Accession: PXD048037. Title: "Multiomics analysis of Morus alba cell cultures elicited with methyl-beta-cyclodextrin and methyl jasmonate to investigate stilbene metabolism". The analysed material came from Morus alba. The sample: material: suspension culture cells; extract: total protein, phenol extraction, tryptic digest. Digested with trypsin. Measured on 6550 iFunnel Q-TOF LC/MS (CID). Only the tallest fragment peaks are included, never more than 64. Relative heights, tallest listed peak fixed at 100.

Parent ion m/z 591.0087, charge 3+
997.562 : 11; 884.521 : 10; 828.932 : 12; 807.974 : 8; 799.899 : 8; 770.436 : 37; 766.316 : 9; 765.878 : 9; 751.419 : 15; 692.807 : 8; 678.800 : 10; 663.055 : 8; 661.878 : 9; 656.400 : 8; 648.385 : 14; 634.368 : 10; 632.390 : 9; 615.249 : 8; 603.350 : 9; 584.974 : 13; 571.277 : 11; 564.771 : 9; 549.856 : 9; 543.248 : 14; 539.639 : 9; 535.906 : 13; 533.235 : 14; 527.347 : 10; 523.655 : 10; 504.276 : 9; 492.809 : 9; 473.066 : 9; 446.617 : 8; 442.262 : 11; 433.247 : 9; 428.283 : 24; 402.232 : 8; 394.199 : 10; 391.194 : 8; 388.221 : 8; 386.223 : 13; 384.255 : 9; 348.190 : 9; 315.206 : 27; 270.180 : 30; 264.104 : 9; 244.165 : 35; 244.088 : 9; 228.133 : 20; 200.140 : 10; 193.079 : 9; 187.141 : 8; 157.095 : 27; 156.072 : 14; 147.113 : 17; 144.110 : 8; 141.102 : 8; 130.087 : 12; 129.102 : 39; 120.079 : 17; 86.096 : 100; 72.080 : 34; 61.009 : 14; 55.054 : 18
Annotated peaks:
147.11  y1
244.17  y2
315.21  y3
428.28  y4
527.35  y5
656.40  y6
770.44  y7
442.26  y8^2+
997.56  y9
634.37  y11^2+
751.42  y13^2+
807.97  y14^2+
157.10  b2
270.18  b3
433.25  b4
504.28  b5
603.35  b6
130.09  y1-17
129.10  a2
200.14  NI-28 internal
228.13  NI internal
348.19  LYA internal
72.08  immonium V
86.10  immonium L/I
First choice: GVLYAVK[Carbamyl]NINEVLAPK
Match probability: 85%
Other candidates: none in contention
Modifications: carbamylation on K7
Calculated monoisotopic mass: 1770.0040 Da
Mass error: +0.2 ppm
Intensity explained: 56%
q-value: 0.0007
Measured neutral mass: 1770.004 Da
Order not shown by the fragments: G1-V2